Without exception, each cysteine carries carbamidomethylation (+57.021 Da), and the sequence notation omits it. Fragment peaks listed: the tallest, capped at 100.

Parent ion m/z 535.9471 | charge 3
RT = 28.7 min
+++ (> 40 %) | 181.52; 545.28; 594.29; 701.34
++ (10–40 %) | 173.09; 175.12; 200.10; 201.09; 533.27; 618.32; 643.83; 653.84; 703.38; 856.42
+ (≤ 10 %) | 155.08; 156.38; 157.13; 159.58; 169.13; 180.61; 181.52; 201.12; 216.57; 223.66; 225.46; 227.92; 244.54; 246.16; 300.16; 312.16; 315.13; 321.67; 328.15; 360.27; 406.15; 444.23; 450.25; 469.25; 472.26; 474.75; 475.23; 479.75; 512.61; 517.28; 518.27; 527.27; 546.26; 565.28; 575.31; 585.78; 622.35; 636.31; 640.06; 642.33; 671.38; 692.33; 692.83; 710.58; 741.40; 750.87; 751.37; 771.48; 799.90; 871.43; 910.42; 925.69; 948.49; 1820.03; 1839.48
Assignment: AEVASLSAQLADM[Oxidation]RK
Match probability: 99%
Elemental formula: C66H116N20O24S
Theoretical neutral mass: 1604.8192 Da
Precursor error: +0.2 ppm
Matched intensity: 26%
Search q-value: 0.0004
Source protein: Uncharacterized protein (CHLRE_09g395769v5, A0A2K3DEL0)
Location: 757-771
Observed mass: 1604.819 Da
Fragment ions: 173.09 [a2], 201.09 [b2], 300.16 [b3], 450.25 [y3], 469.25 [y13+++], 474.75 [y8++], 518.27 [y9++], 565.28 [y4], 618.32 [y11++], 636.31 [y5], 653.84 [y12++], 671.38 [y13-CH4SO++], 703.38 [y13++], 948.49 [y8]
Apparently also in the isolation window: KLDGMPVDVDEREQANVAR/4 at m/z 536.27, with 175.12 [y1], 246.16 [y2], 545.28 [b5], 642.33 [b6], 741.40 [b7], 856.42 [b8]

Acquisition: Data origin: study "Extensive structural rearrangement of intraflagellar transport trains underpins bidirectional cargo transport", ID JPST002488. Organism of origin: Chlamydomonas reinhardtii. The sample: strain: CC-4422 (dhc1b-3, mt+); genotype: dhc1b-3 temperature-sensitive dynein-2 heavy chain mutant; material: cilia; treatment: 34 °C for 10 hours, in situ DSSO cross-linking; medium: Tris-acetate-phosphate (TAP); extract: DSSO cross-linked peptides, size exclusion chromatography fraction; fraction: SEC C4. The proteins underwent trypsin digestion. Spectra from Orbitrap Eclipse.